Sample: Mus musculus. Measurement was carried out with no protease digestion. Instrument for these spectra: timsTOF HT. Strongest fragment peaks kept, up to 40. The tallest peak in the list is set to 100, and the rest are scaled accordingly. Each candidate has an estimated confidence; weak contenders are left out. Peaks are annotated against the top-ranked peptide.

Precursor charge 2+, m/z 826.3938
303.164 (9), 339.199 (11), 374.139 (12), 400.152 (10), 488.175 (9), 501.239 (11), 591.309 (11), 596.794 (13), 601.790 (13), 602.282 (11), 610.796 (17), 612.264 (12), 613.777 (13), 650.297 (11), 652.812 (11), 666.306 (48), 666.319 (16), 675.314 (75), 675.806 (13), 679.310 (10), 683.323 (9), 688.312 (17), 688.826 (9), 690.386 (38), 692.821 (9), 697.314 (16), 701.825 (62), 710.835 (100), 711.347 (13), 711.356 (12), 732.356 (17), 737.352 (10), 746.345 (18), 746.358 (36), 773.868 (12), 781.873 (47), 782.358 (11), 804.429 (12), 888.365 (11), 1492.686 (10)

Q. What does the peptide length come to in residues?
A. It has 16 residues.

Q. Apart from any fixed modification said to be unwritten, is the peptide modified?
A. None to report.

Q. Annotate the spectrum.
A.
b13++	710.835
b12++	675.314
b13-H2O++	701.825
b12-H2O++	666.306
b15++	781.873
b6+	690.386
b14++	746.358
b11++	610.796
b11-H2O++	601.790
b7+	804.429
b5+	591.309
b11-NH3++	602.282
b14-H2O++	737.352
y4+	303.164

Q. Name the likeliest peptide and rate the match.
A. KSFVEVNEEGTEAAAA (confidence 99%)